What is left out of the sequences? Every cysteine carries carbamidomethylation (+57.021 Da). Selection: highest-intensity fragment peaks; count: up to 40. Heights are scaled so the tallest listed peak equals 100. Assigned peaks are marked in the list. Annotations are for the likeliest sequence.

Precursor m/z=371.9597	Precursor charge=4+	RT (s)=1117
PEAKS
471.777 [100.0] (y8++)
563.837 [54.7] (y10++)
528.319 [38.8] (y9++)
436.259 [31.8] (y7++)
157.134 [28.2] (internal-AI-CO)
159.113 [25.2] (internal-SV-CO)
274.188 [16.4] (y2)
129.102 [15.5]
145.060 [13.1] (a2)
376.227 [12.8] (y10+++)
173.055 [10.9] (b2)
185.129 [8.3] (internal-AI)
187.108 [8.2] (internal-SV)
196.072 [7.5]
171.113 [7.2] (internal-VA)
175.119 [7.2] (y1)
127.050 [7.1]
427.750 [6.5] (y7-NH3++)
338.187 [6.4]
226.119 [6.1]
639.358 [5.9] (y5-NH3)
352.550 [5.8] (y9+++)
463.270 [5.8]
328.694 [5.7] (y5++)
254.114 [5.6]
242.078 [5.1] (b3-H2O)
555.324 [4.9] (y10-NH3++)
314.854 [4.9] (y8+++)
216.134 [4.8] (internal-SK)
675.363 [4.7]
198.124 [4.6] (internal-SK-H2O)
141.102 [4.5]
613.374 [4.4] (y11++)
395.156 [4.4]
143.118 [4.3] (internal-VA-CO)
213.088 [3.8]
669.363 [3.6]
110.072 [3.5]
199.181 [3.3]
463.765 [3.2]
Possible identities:
#1 DGSVAIASKPREVR | 0.99
Elemental formula: C62H109N21O21 | Calculated monoisotopic mass: 1483.8107 Da | Precursor error: -0.7 ppm | Intensity explained: 83% | Backbone bonds with an ion: 9 of 13 | Neutral mass: 1483.810 Da | Order not shown by the fragments: D1-G2, S8-K9, P10-E12

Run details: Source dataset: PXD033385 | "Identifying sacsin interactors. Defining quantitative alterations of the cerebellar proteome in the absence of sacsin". The study covers Homo sapiens and Mus musculus. Recorded for this sample: strain: C57BL/6; material: cerebellum; genotype: wild type; extract: whole tissue lysate (8 M urea); method: Orbitrap Exploris 480. The proteins were cleaved with trypsin. Peptide fragmentation: HCD.